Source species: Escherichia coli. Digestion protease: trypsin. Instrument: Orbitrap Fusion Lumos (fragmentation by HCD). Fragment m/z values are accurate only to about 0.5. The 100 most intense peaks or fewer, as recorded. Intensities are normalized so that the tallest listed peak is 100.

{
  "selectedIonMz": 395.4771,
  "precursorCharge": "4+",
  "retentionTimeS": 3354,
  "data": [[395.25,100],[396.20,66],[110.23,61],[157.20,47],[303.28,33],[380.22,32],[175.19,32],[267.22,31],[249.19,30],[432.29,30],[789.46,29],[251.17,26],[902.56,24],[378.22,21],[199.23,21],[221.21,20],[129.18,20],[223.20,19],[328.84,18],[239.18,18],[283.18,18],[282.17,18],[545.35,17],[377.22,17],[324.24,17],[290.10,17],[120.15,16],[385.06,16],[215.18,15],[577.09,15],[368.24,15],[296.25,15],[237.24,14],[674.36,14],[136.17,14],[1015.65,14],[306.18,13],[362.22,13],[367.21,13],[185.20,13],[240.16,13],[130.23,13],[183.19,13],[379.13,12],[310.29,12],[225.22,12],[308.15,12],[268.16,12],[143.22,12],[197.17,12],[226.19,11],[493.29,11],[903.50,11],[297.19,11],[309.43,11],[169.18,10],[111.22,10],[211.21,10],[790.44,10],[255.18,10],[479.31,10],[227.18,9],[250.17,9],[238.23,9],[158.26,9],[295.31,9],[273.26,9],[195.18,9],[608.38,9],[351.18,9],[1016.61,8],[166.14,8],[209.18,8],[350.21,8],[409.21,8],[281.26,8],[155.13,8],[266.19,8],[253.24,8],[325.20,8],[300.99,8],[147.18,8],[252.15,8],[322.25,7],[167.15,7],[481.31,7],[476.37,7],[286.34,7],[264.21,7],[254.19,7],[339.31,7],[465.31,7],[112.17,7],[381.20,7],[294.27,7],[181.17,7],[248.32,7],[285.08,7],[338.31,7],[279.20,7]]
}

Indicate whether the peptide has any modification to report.
Modifications to report: none.

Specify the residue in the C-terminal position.
Arginine [R].

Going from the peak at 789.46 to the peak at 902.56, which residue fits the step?
Peak-to-peak difference 113.10; matches leucine or isoleucine (L/I), residue mass 113.08.

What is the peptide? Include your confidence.
ALLEHLIDELEKR (very high)

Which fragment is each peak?
110.23: H immonium; 157.20: a2 or y1-H2O; 175.19: y1; 185.20: b2; 303.28: y2; 432.29: y3; 545.35: y4; 577.09: y9(2+); 674.36: y5; 789.46: y6; 902.56: y7; 903.50: y7 iso1; 1015.65: y8

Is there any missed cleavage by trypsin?
The sequence shows 1: after K12.